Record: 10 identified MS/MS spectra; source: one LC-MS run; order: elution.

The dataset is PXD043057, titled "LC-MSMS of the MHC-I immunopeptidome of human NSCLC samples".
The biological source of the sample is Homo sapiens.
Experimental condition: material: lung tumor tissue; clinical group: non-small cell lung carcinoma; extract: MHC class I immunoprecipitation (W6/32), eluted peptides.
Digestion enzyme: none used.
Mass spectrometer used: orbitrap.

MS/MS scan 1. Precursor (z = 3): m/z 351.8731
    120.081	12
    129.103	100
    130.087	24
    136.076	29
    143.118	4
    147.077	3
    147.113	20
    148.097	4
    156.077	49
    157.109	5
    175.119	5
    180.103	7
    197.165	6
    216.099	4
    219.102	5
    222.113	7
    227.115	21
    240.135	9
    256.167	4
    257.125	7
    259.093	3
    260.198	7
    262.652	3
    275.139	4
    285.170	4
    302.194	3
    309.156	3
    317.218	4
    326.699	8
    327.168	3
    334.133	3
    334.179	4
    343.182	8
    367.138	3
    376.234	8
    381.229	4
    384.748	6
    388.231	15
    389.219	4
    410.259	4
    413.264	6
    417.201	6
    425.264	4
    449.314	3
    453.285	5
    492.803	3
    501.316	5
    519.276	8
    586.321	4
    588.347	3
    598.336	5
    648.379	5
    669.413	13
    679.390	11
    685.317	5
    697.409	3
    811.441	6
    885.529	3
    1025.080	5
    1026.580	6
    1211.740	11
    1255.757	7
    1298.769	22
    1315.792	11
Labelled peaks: 156.077 (y(1)), 227.115 (y(2)), 453.285 (y(4)), 327.168 (b(3)-NH3)
Rank 1: KTNEKLIAH (fairly high, 90%)
Elemental formula: C46H80N14O14
Protein match: Centrosomal protein of 135 kDa (CEP135, Q66GS9)
Species: Homo sapiens

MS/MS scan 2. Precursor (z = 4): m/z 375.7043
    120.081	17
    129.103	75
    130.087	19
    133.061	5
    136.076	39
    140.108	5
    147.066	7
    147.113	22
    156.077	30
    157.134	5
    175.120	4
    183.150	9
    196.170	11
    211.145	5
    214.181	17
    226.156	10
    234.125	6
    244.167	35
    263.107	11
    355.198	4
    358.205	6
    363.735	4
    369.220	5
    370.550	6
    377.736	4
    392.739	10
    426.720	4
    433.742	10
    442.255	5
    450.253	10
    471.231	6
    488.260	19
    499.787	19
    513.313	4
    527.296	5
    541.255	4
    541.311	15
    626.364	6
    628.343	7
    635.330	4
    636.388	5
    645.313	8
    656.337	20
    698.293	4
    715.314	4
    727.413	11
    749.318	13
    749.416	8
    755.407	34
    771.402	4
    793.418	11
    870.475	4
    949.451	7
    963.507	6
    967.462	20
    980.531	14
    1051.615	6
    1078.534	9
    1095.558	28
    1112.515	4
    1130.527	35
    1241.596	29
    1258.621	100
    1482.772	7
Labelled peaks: 147.113 (y(1)), 980.531 (y(7)), 1095.558 (y(8)), 1258.621 (y(9)), 129.103 (y(1)-H2O), 130.087 (y(1)-NH3), 963.507 (y(7)-NH3), 1078.534 (y(8)-NH3), 1241.596 (y(9)-NH3), 136.076 (immonium Y)
Rank 1: KIYDREQTRYK (fairly high, 90%)
Elemental formula: C66H106N20O20
Protein match: Ras GTPase-activating-like protein IQGAP1 (IQGAP1, P46940)
Species: Homo sapiens

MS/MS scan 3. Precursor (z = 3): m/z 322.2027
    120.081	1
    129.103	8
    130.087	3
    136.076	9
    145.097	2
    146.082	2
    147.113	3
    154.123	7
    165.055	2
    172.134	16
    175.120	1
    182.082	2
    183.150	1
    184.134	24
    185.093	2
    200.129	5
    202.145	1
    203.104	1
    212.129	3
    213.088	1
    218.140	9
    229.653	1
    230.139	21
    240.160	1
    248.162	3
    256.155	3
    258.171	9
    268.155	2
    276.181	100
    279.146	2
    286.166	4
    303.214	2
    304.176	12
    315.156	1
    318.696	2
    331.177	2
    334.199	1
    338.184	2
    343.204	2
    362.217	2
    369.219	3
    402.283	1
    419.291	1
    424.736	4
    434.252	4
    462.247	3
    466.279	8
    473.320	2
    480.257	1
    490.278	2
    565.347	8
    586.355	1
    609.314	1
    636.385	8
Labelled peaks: 147.113 (y(1)), 248.162 (y(2)), 229.653 (y(4)^2), 586.355 (y(6)), 129.103 (y(1)-H2O), 130.087 (y(1)-NH3), 490.278 (b(5)-NH3)
Rank 1: KIHAGPITK (fairly high, 90%)
Elemental formula: C44H77N13O11
Protein match: 26S proteasome regulatory subunit 10B (PSMC6, P62333)
Species: Homo sapiens

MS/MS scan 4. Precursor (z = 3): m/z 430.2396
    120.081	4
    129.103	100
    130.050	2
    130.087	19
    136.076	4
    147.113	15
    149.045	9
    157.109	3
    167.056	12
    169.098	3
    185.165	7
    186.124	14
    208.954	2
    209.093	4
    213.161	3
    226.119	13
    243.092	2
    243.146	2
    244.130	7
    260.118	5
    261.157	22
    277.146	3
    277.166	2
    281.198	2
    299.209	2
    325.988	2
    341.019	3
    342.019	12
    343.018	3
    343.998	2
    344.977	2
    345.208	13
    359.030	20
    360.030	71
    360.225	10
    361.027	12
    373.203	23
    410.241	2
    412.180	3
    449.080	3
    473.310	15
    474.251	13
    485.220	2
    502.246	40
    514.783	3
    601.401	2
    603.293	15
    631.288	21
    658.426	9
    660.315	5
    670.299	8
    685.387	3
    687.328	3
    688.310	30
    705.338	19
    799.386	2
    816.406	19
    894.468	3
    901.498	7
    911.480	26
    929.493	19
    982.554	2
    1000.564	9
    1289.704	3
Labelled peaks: 147.113 (y(1)), 261.157 (y(2)), 360.225 (y(3)), 473.310 (y(4)), 601.401 (y(5)), 658.426 (y(6)), 260.118 (b(2)), 373.203 (b(3)), 502.246 (b(4)), 631.288 (b(5)), 688.310 (b(6)), 816.406 (b(7)), 929.493 (b(8)), 514.783 (b(9)^2), 129.103 (y(1)-H2O), 130.087 (y(1)-NH3), 243.146 (y(2)-H2O), 244.130 (y(2)-NH3), 243.092 (b(2)-NH3), 485.220 (b(4)-NH3), 670.299 (b(6)-H2O), 799.386 (b(7)-NH3), 911.480 (b(8)-H2O), 345.208 (a(3)), 474.251 (a(4)), 603.293 (a(5)), 660.315 (a(6)), 901.498 (a(8)), 185.165 (LV-CO internal), 186.124 (GK internal), 213.161 (LV internal), 299.209 (GKL internal)
Rank 1: RCLEEGKLVNK (high, 99%)
Elemental formula: C54H97N17O17S
Protein match: NADH dehydrogenase [ubiquinone] 1 alpha subcomplex subunit 8 (NDUFA8, P51970)
Species: Homo sapiens

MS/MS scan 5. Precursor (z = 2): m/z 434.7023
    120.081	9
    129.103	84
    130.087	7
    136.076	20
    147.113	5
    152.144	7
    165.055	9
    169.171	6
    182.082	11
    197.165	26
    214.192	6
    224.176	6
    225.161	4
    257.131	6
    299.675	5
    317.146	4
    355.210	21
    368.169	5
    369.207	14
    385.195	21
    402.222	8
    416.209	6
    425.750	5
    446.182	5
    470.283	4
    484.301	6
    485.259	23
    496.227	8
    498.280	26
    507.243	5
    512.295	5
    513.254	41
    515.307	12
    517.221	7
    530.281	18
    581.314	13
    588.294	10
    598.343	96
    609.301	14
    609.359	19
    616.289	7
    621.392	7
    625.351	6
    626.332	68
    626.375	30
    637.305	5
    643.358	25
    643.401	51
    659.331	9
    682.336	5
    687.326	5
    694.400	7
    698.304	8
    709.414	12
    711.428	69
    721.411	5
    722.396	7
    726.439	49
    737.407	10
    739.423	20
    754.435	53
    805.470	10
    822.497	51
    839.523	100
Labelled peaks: 182.082 (y(1)), 682.336 (y(6)), 446.182 (b(4)), 517.221 (b(5)), 616.289 (b(6)), 687.326 (b(7)), 588.294 (a(6)), 659.331 (a(7)), 136.076 (immonium Y)
Rank 1: DACRAVAY (fairly high, 90%)
Elemental formula: C36H57N11O12S
Protein match: Marginal zone B- and B1-cell-specific protein (MZB1, Q8WU39)
Species: Homo sapiens

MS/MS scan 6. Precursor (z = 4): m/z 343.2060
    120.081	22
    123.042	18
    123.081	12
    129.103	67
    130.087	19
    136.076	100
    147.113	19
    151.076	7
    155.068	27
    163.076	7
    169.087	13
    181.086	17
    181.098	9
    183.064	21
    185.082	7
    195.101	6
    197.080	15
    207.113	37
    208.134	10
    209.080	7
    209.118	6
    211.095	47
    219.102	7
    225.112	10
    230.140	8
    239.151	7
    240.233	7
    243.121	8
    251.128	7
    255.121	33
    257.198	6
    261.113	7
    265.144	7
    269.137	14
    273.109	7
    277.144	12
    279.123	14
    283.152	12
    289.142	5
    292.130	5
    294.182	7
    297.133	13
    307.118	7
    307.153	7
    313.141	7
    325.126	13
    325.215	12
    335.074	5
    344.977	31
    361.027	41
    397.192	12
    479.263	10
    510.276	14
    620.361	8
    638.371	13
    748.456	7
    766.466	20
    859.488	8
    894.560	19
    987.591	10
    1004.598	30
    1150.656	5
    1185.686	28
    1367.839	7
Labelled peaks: 147.113 (y(1)), 294.182 (y(2)), 397.192 (y(3)), 510.276 (y(4)), 638.371 (y(5)), 766.466 (y(6)), 894.560 (y(7)), 1185.686 (y(9)), 325.215 (b(8)^3), 129.103 (y(1)-H2O), 130.087 (y(1)-NH3), 120.081 (immonium F), 136.076 (immonium Y)
Rank 1: IAYQKKKLCFK (high, 99%)
Elemental formula: C65H108N16O14S
Protein match: CD99 antigen (CD99, P14209)
Species: Homo sapiens

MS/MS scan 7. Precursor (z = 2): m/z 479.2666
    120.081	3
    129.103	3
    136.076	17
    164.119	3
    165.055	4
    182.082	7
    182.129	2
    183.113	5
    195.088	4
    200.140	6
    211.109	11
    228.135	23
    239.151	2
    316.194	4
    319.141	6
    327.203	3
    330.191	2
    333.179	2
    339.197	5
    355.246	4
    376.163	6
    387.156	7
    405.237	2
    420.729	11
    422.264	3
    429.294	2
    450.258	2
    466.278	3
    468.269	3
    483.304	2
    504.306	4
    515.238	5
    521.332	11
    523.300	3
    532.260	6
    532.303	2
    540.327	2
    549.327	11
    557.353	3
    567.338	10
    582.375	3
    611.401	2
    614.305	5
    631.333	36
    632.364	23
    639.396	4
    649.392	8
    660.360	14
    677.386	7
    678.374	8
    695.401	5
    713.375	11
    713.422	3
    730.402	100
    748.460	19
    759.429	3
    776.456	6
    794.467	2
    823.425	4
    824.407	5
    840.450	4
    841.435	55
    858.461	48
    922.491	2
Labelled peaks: 182.082 (y(1)), 319.141 (y(2)), 376.163 (y(3)), 532.260 (y(4)), 631.333 (y(5)), 730.402 (y(6)), 858.461 (y(7)), 228.135 (b(2)), 327.203 (b(3)), 582.375 (b(5)), 639.396 (b(6)), 776.456 (b(7)), 515.238 (y(4)-NH3), 614.305 (y(5)-NH3), 713.375 (y(6)-NH3), 841.435 (y(7)-NH3), 211.109 (b(2)-NH3), 759.429 (b(7)-NH3), 200.140 (a(2)), 611.401 (a(6)), 748.460 (a(7)), 195.088 (GH internal), 355.246 (VVR internal), 450.258 (VRGH internal), 483.304 (QVVR internal), 136.076 (immonium Y)
Rank 1: VQVVRGHY (high, 99%)
Elemental formula: C43H68N14O11

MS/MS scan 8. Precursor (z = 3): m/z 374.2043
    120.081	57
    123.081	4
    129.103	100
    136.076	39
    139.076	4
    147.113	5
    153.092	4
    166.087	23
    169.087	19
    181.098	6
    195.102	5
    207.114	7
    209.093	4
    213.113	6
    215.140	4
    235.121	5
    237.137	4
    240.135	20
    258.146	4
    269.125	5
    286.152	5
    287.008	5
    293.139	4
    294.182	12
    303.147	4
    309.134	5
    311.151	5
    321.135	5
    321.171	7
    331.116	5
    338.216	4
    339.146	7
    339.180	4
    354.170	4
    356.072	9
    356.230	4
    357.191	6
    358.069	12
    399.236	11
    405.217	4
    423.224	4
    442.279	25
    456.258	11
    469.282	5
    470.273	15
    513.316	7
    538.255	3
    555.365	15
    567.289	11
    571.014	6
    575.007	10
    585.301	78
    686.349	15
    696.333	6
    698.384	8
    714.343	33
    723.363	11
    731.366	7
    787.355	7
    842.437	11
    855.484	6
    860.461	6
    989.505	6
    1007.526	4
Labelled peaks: 166.087 (y(1)), 294.182 (y(2)), 423.224 (y(3)), 538.255 (y(4)), 1007.526 (y(8)), 399.236 (b(3)), 470.273 (b(4)), 698.384 (b(6)), 405.217 (y(3)-H2O), 860.461 (y(7)-H2O), 989.505 (y(8)-H2O), 215.140 (a(2)), 442.279 (a(4)), 339.180 (ERA-H2O internal), 357.191 (ERA internal), 456.258 (RAID internal), 120.081 (immonium F)
Rank 1: LERAIDEKF (high, 99%)
Elemental formula: C50H81N13O16
Protein match: Myomegalin (PDE4DIP, Q5VU43)
Species: Homo sapiens

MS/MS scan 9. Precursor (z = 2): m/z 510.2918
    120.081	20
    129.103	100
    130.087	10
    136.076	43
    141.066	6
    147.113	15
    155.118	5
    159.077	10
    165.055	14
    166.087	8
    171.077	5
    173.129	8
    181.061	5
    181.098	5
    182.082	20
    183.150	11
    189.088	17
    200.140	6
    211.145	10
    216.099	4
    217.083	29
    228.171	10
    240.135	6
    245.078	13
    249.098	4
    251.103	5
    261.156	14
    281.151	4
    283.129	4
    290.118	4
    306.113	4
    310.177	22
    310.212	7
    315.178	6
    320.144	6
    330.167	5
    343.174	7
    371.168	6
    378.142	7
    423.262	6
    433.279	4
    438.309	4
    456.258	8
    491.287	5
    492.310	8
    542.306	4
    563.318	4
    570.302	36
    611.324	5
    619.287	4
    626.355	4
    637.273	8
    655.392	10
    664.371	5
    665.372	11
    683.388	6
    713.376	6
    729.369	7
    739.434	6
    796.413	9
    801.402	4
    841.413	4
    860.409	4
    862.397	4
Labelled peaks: 182.082 (y(1)), 281.151 (y(2)), 491.287 (y(4)), 217.083 (b(2)), 330.167 (b(3)), 626.355 (b(6)), 739.434 (b(7)), 189.088 (a(2)), 310.212 (PIV internal), 438.309 (KPIV internal), 136.076 (immonium Y)
Rank 1: SELAKPIVY (high, 99%)
Elemental formula: C48H78N10O14
Protein match: Nesprin-1 (SYNE1, Q8NF91)
Species: Homo sapiens

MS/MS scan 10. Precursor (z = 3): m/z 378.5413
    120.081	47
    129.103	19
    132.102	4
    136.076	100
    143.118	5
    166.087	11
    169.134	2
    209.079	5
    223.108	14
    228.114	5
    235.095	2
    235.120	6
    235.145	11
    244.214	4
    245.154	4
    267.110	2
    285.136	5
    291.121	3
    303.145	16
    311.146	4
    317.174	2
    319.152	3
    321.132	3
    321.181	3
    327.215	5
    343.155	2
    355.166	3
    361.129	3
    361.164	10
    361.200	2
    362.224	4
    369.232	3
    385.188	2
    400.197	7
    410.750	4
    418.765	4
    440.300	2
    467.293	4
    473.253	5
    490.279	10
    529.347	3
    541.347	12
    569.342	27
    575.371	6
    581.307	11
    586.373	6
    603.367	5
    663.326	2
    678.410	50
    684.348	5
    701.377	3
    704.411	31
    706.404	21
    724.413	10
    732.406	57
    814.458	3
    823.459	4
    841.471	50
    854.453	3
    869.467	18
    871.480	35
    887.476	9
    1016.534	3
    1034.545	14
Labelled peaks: 166.087 (y(1)), 303.145 (y(2)), 701.377 (y(5)), 814.458 (y(6)), 871.480 (y(7)), 1034.545 (y(8)), 285.136 (y(2)-H2O), 684.348 (y(5)-NH3), 854.453 (y(7)-NH3), 1016.534 (y(8)-H2O), 235.145 (a(2)), 327.215 (GIR internal), 440.300 (GIRL internal), 490.279 (YGIR internal), 120.081 (immonium F), 136.076 (immonium Y)
Rank 1: VYGIRLEHF (high, 99%)
Elemental formula: C54H80N14O13
Protein match: Kinetochore protein Nuf2 (NUF2, Q9BZD4)
Species: Homo sapiens